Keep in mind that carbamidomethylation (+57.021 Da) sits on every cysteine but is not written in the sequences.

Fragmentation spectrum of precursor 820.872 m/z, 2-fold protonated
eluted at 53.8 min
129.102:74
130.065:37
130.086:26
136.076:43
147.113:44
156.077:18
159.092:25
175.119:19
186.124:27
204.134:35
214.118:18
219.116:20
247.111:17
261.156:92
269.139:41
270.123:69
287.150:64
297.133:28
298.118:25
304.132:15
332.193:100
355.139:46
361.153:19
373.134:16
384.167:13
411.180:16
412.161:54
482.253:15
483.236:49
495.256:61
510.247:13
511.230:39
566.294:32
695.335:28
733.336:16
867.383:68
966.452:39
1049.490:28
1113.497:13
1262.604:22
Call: QWGGVM[Oxidation]VGDEAYAGGK 0.99
PTMs: oxidation on M6
Molecular formula: C71H105N19O24S
Explained intensity: 81%
Bond coverage: 10 of 15
Precursor neutral mass: 1639.729 Da
Annotation:
332.19,y4
261.16,y3
129.10,y1-H2O
867.38,y9
287.15,a2
495.26,y5
412.16,b4-NH3
355.14,b3-NH3
147.11,y1
136.08,imm(Y)
511.23,b5-NH3
966.45,y10
204.13,y2
566.29,y6
297.13,b2-H2O
695.34,y7
1049.49,y11-CH4SO
186.12,y2-H2O
130.09,y1-NH3
298.12,b2-NH3
159.09,imm(W)
1262.60,y14-CH4SO
219.12,int VM[Oxidation]-CO
361.15,int GGVM[Oxidation]
214.12,int GGV
247.11,int VM[Oxidation]
411.18,b4-H2O
373.13,int GDEA
304.13,int GVM[Oxidation]
510.25,b5-H2O
1113.50,y11

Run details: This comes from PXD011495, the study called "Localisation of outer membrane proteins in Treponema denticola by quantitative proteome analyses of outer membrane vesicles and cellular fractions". This one is from Treponema denticola ATCC 35405. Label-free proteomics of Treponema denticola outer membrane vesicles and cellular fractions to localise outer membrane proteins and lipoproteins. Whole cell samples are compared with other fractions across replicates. Sample conditions: strain: ATCC 35405. The digestion used trypsin. These spectra were measured on Q Exactive.